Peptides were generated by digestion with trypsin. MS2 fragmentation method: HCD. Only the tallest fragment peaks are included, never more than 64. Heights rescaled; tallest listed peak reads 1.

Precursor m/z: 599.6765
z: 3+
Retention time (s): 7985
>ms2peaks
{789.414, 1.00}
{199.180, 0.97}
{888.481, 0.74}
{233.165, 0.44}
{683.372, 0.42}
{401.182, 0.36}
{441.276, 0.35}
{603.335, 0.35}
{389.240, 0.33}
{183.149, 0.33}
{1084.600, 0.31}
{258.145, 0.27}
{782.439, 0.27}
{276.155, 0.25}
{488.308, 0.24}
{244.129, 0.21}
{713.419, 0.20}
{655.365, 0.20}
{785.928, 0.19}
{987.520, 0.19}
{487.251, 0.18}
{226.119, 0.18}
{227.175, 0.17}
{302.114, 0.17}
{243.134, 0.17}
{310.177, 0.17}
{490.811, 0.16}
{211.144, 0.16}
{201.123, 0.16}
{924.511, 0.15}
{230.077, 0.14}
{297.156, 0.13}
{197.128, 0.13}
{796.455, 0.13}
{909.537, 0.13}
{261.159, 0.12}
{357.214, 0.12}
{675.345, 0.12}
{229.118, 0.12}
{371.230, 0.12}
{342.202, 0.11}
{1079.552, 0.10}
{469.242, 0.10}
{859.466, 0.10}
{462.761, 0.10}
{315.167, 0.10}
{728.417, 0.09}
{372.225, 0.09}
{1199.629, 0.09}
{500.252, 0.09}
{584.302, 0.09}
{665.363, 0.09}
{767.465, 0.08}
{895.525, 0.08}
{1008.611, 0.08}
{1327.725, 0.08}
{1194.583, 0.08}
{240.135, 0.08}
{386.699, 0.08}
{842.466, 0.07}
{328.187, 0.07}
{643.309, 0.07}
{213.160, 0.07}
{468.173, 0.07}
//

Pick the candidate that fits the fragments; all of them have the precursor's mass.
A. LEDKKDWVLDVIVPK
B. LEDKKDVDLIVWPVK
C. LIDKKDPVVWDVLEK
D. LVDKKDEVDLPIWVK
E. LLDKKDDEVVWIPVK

Chosen: C (LIDKKDPVVWDVLEK). How many b and y ions does each candidate match? 2 for A, 3 for B, 19 for C, 4 for D and 11 for E.

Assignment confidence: confident
Peak annotations: 197.13 PV internal, 199.18 a2, 201.12 ID-CO internal, 213.16 VL internal, 227.18 b2, 229.12 ID internal, 243.13 LE internal, 244.13 DK internal, 258.15 y2-H2O, 276.16 y2, 302.11 WD internal, 328.19 DVL internal, 342.20 b3, 357.21 b6++, 371.23 y3-H2O, 372.23 DKK internal, 386.70 y6-NH3++, 389.24 y3, 401.18 VWD internal, 487.25 DKKD internal, 488.31 y4, 500.25 VVWD internal, 603.34 y5, 655.37 b11++, 713.42 b6, 728.42 y12++, 785.93 y13++, 789.41 y6, 842.47 y14++, 888.48 y7, 909.54 b8, 1008.61 b9, 1084.60 y9, 1199.63 y10, 1327.73 y11